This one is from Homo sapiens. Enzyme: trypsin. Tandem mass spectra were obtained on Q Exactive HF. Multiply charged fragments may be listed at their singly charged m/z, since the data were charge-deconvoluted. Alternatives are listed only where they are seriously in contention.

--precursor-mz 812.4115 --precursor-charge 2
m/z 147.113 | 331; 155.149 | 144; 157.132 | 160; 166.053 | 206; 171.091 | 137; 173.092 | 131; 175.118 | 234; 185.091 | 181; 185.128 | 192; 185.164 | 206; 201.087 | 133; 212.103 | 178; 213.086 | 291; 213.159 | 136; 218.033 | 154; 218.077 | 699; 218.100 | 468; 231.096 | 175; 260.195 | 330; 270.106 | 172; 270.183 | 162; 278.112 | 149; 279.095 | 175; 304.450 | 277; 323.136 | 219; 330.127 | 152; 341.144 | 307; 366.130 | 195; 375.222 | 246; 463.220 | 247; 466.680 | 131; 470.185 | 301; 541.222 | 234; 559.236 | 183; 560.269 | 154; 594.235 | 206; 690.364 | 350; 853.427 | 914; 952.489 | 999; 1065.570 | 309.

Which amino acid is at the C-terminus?
Lysine [K].

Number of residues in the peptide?
15 residues.

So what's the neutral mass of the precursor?
Take the m/z, subtract 1.00728, multiply what remains by 2, and you get 1622.808 Da.

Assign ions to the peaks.
| m/z | ion |
|---|---|
| 147.11 | y1 |
| 260.20 | y2 |
| 375.22 | y3 |
| 690.36 | y6 |
| 853.43 | y7 |
| 952.49 | y8 |
| 1065.57 | y9 |
| 559.24 | b6 |
| 212.10 | b3-H2O |
| 341.14 | b4-H2O |
| 470.19 | b5-H2O |
| 541.22 | b6-H2O |
| 157.13 | internal AI-CO |
| 173.09 | internal EA-CO |
| 185.13 | internal AI |
| 185.16 | internal IV-CO |
| 201.09 | internal EA |
| 213.09 | internal TE-H2O |
| 213.16 | internal IV |
| 231.10 | internal TE |
| 330.13 | internal EEA |
| 366.13 | internal YSD |

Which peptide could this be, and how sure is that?
AGTEEAIVYSDIDLK
Probability: 0.99